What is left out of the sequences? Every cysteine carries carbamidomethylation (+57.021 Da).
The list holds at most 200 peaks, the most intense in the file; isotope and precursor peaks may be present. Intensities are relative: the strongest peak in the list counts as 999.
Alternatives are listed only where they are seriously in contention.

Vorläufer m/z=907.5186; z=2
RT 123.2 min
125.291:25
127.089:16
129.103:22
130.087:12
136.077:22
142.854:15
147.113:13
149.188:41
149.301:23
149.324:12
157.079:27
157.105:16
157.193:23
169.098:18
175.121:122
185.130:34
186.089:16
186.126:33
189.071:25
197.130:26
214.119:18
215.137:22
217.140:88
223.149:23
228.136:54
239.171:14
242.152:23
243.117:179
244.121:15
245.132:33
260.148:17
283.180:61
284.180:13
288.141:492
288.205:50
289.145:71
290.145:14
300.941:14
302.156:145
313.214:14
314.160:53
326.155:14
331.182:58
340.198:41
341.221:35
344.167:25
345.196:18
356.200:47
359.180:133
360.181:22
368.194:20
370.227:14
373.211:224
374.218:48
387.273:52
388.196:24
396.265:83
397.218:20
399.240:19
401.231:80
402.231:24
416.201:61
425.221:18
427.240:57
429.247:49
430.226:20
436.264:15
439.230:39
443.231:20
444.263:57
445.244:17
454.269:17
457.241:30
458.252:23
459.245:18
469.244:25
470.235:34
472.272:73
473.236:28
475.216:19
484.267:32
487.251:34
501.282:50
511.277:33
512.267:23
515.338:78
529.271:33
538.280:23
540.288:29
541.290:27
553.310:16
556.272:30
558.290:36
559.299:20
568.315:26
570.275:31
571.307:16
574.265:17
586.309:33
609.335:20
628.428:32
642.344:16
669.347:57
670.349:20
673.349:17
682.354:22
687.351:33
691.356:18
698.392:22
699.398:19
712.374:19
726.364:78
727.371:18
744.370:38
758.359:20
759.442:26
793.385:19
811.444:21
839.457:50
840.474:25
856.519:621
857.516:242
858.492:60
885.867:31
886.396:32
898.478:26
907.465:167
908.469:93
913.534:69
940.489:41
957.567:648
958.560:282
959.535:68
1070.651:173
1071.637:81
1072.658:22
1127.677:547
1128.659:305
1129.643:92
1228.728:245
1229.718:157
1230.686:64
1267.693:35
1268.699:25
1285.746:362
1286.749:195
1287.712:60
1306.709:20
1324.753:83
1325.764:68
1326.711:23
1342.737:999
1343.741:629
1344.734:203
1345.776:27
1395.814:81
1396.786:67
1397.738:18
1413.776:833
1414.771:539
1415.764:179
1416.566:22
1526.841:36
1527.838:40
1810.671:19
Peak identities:
1342.74  y13+
1413.78  y14+
957.57  y8+
1343.74  y13+ iso1
856.52  y7+
1127.68  y10+
1414.77  y14+ iso1
288.14  b3+
1285.75  y12+
1228.73  y11+
857.52  y7+ iso1
373.21  internal TGIT
1344.73  y13+ iso2
1286.75  y12+ iso1
1415.76  y14+ iso2
1070.65  y9+
302.16  internal GMI
175.12  y1+
217.14  internal MI-CO
1324.75  y13-H2O+
1395.81  y14-H2O+
401.23  b4+
515.34  y4+
726.36  b9-H2O+
472.27  b5+
289.15  b3+ iso1
1325.76  y13-H2O+ iso1
1396.79  y14-NH3+
669.35  b8-H2O+
228.14  internal QV
387.27  y3+
839.46  b10-H2O+
288.21  y2+
374.22  internal TGIT iso1
940.49  b11-H2O+
1527.84  b16+ iso1
744.37  b9+
1526.84  b16+
341.22  internal LQV
185.13  internal IA
511.28  b6-H2O+
245.13  internal MI
586.31  b7+
687.35  b8+
628.43  y5+
189.07  internal GM
402.23  b4+ iso1
242.15  internal LQ
129.10  a2+
698.39  y14-H2O++
670.35  b8-H2O+ iso1
727.37  b9-H2O+ iso1
260.15  a3+
186.09  internal AGG
290.15  b3+ iso2
Best candidate: VGMIAGGTGITPMLQVIR
Assignment confidence: confident
Chemical formula: C79H140N22O22S2
Precursor error: +15.0 ppm
Intensity explained: 68%
Cleavages seen: 14 of 17
Source protein: NADH-cytochrome b5 reductase 3 (CYB5R3, P00387)
Organism: Homo sapiens
Observed mass: 1813.023 Da

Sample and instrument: Organism: Homo sapiens. The sample: strain: HK-2; material: cells. The protease here was trypsin. Spectra from Q Exactive, fragmentation method HCD.